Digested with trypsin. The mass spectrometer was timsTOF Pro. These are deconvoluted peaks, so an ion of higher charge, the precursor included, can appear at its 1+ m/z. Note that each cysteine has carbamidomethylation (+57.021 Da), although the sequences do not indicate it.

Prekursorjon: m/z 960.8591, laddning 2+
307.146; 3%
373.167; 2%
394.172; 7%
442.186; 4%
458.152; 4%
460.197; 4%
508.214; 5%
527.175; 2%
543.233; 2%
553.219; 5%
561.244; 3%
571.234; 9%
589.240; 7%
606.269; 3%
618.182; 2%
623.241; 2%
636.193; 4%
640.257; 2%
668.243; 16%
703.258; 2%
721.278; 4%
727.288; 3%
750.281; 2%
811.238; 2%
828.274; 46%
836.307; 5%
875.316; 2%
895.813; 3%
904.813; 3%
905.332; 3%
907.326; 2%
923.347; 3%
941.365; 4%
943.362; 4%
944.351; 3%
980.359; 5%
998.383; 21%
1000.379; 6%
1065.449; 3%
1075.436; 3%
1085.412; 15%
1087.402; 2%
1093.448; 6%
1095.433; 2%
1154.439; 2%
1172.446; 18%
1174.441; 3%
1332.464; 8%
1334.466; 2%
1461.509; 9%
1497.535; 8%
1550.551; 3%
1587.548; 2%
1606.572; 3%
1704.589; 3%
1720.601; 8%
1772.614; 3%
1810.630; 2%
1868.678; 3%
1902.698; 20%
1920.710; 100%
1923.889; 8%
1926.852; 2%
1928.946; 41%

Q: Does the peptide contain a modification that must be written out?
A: No, there is none to report.

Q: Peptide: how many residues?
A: Residue count: 17.

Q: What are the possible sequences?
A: LSDGSECSSGICCNSCK
ID confidence: confident

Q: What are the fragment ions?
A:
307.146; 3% y2
373.167; 2% b4
394.172; 7% y3
442.186; 4% b5-H2O
458.152; 4% unknown
460.197; 4% b5
508.214; 5% y4
527.175; 2% unknown
543.233; 2% unknown
553.219; 5% unknown
561.244; 3% unknown
571.234; 9% b6-H2O
589.240; 7% b6
606.269; 3% unknown
618.182; 2% unknown
623.241; 2% unknown
636.193; 4% unknown
640.257; 2% unknown
668.243; 16% y5
703.258; 2% unknown
721.278; 4% unknown
727.288; 3% unknown
750.281; 2% unknown
811.238; 2% y6-NH3
828.274; 46% y6
836.307; 5% b8
875.316; 2% unknown
895.813; 3% y16-NH3++
904.813; 3% unknown
905.332; 3% b9-H2O
907.326; 2% unknown
923.347; 3% b9
941.365; 4% y7
943.362; 4% unknown
944.351; 3% unknown
980.359; 5% b10
998.383; 21% y8
1000.379; 6% unknown
1065.449; 3% a11
1075.436; 3% b11-H2O
1085.412; 15% y9
1087.402; 2% unknown
1093.448; 6% b11
1095.433; 2% unknown
1154.439; 2% y10-H2O
1172.446; 18% y10
1174.441; 3% unknown
1332.464; 8% y11
1334.466; 2% unknown
1461.509; 9% y12
1497.535; 8% unknown
1550.551; 3% unknown
1587.548; 2% y14-H2O
1606.572; 3% unknown
1704.589; 3% unknown
1720.601; 8% y15
1772.614; 3% unknown
1810.630; 2% unknown
1868.678; 3% unknown
1902.698; 20% unknown
1920.710; 100% precursor
1923.889; 8% unknown
1926.852; 2% unknown
1928.946; 41% unknown

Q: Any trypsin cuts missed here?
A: No missed cleavages.